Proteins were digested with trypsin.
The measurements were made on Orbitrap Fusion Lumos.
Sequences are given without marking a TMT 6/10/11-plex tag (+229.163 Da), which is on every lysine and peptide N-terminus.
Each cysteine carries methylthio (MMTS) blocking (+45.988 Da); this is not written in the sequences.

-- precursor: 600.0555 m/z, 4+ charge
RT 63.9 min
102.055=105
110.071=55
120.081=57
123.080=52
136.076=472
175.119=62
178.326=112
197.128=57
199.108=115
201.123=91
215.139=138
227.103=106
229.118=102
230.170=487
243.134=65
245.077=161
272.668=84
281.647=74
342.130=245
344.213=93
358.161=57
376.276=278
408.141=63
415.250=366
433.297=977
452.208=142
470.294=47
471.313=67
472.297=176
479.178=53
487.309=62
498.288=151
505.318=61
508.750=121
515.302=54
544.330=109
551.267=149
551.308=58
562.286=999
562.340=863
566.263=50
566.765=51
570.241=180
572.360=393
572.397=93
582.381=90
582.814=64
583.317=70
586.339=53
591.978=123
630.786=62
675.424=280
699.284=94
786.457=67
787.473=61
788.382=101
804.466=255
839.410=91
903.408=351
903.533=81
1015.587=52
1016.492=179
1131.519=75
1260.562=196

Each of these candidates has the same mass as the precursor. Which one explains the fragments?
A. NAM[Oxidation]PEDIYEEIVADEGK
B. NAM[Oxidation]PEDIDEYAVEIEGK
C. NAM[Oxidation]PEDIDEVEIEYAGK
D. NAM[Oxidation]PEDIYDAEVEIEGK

NAM[Oxidation]PEDIDEYAVEIEGK, choice B. Matched b and y ions stand at 9 for A, 14 for B, 10 for C and 12 for D.

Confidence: 99%
Peak labels:
- b3, 562.29
- y2, 433.30
- y3, 562.34
- whole tag, 230.17
- imm. Y, 136.08
- b2, 415.25
- b6, 903.41
- y4, 675.42
- y1, 376.28
- y5, 804.47
- internal PED, 342.13
- b9, 1260.56
- internal PEDID, 570.24
- b7, 1016.49
- internal ED, 245.08
- b3-CH4SO, 498.29
- internal EI-CO, 215.14
- internal PE-CO, 199.11
- y3-H2O, 544.33
- internal PE, 227.10
- imm. E, 102.06
- internal DI, 229.12
- b5, 788.38
- internal PEDIDE, 699.28
- b1, 344.21
- b6-CH4SO, 839.41
- internal DI-CO, 201.12
- y3-H2O++, 272.67
- y6, 903.53
- b8, 1131.52
- y5-H2O, 786.46
- internal EI, 243.13
- internal DEY, 408.14
- internal EDI, 358.16
- internal DEYA, 479.18